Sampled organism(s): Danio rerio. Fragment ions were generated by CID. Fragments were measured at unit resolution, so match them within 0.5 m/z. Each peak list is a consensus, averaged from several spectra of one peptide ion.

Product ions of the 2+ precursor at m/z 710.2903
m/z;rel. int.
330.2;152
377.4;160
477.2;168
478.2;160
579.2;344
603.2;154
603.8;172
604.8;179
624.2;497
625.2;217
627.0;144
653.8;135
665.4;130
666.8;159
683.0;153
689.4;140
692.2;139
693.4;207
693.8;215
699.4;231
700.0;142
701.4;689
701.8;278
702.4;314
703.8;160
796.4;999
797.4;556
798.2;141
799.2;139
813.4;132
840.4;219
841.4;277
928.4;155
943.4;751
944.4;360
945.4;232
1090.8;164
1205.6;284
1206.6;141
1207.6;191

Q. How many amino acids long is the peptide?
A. Number of residues: 12.

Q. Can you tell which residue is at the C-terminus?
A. Lysine [K].

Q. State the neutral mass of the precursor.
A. 1418.566 Da, calculated as (m/z − 1.00728) × 2.

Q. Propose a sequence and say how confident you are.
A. DVDFFGC[+57.0215]SDTEK
Match probability: 99%

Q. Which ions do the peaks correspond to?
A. 796.4: y7; 943.4: y8; 701.4: parent-H2O 2+; 797.4: y7 13C; 624.2: b5; 944.4: y8 13C; 579.2: y5; 1205.6: y10; 841.4: b7; 625.2: b5 13C; 477.2: b4; 377.4: y3; 928.4: b8; 330.2: b3; 1206.6: y10 13C; 813.4: a7